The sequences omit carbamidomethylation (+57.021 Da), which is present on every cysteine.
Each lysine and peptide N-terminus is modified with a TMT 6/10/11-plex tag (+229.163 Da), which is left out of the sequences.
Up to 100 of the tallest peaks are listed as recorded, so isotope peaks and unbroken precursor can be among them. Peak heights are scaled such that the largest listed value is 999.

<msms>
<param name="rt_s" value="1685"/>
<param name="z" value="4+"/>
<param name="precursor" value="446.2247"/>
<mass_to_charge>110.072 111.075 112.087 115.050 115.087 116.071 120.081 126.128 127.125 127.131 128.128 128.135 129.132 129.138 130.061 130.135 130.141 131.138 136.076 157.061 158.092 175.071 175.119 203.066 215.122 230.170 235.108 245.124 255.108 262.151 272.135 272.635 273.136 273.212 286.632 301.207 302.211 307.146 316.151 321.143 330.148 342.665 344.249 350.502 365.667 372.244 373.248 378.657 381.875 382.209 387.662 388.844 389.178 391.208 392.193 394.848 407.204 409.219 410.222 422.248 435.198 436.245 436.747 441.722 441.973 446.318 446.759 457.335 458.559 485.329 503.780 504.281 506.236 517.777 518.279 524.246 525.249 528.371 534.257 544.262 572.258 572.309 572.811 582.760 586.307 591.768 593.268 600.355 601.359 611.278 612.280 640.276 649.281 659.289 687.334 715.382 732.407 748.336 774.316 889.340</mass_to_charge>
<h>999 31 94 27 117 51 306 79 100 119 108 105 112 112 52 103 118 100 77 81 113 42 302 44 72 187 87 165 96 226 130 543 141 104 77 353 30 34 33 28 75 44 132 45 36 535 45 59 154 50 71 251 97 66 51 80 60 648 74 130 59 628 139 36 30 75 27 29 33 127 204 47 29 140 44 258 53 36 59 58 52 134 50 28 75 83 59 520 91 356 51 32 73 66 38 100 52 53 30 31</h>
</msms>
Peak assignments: 175.119 = y1 +R, 262.151 = y2 +S, 409.219 = y3 +F, 524.246 = y4 +D, 611.278 = y5 +S, 748.336 = y6 +H, 534.257 = y8++ +RY, 591.768 = y9++ +D, 394.848 = y9+++, 649.281 = y10++ +D, 301.207 = b1 +A, 372.244 = b2 +A, 485.329 = b3 +L, 600.355 = b4 +D, 715.382 = b5 +D, 436.245 = b6++ +R, 517.777 = b7++ +Y, 586.307 = b8++ +H, 391.208 = b8+++, 687.334 = b10++ +SD, 458.559 = b10+++, 158.092 = y1-NH3, 245.124 = y2-NH3, 392.193 = y3-NH3, 506.236 = y4-H2O, 593.268 = y5-H2O, 365.667 = y6-H2O++, 582.760 = y9-H2O++, 640.276 = y10-H2O++, 273.212 = a1, 344.249 = a2, 457.335 = a3, 441.722 = prec-H2O++++, 441.973 = prec-NH3++++, 175.071 = internal-SD-CO, 203.066 = internal-SD, 235.108 = internal-FS, 272.135 = internal-DR, 435.198 = internal-DRY, 544.262 = internal-RYHS, 572.258 = internal-DRYH, 110.072 = imm H, 112.087 = imm R-NH3, 120.081 = imm F, 136.076 = imm Y, 230.170 = whole tag, 126.128 = reporter, 127.125 = reporter, 127.131 = reporter, 128.128 = reporter, 128.135 = reporter, 129.132 = reporter, 129.138 = reporter, 130.135 = reporter, 130.141 = reporter, 131.138 = reporter, 111.075 = imm H M+1, 302.211 = b1 M+1, 373.248 = b2 M+1, 410.222 = y3 M+1, 436.747 = b6++ M+1, 518.279 = b7++ M+1, 525.249 = y4 M+1, 601.359 = b4 M+1, 612.280 = y5 M+1
Peptide candidates:
1. AALDDRYHSDFSR (0.99)
Mods: only the fixed ones; Elemental formula: C74[13C]4H117N22[15N]O25; Species: Rattus norvegicus; Observed mass: 1780.870 Da

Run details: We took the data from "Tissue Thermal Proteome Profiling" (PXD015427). The sample was taken from Rattus norvegicus. Thermal proteome profiling is applied to tissues from animals dosed with the histone deacetylase inhibitor panobinostat, and to whole blood, to map proteome-wide thermal stability and organ-specific target and off-target engagement. Samples heated across a temperature range are multiplexed with TMT10 labels, so each run holds several temperature points. Heated tissue or blood lysates processed with modified SP3, trypsin digestion, TMT10 labelling; shotgun LC-MS/MS on Q Exactive and Orbitrap Fusion Lumos. The peptides result from digestion with trypsin. The technique used to fragment the peptides was HCD.